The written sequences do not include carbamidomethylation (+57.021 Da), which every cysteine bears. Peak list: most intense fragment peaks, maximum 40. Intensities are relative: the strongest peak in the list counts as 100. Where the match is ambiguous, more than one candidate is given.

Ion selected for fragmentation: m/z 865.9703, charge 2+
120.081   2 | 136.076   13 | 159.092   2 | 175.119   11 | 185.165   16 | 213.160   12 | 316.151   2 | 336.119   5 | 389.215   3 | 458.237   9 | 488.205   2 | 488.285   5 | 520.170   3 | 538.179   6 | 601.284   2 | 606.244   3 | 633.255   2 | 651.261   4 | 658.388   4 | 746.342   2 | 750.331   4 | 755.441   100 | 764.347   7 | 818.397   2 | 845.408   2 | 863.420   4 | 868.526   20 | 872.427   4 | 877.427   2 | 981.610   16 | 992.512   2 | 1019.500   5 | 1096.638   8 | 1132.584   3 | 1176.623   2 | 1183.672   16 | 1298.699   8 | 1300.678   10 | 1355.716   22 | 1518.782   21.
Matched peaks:
175.119	y1
389.215	y3
488.285	y4
658.388	y6
755.441	y7
868.526	y8
981.610	y9
1096.638	y10
1183.672	y11
1298.699	y12
1355.716	y13
1518.782	y14
213.160	b2
750.331	b7
863.420	b8
845.408	b8-H2O
185.165	a2
316.151	internal-SDL
336.119	internal-YGD
136.076	imm. Y
Proposed sequence: LVYGDSDLLPGLVVDR
P(correct): 0.99
Mods: none
Elemental formula: C78H127N19O25
Calculated monoisotopic mass: 1729.9251 Da
Precursor error: +0.6 ppm
Share of listed intensity explained: 80%
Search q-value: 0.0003
Residues whose order the peaks leave open: L1-V2, G11-L12, V14-D15

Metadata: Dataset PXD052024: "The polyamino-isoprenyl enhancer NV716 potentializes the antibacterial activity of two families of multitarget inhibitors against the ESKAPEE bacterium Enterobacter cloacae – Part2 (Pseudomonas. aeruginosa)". In terms of species, the sample is from Pseudomonas aeruginosa BWHPSA046. Recorded for this sample: strain: PAO1; material: total cell lysate; extract: streptavidin enrichment of desthiobiotin-clicked proteins. The peptides come from proteins digested with trypsin. The spectra were recorded on Q Exactive Plus. Charge deconvolution was applied to those fragments whose charge was readable.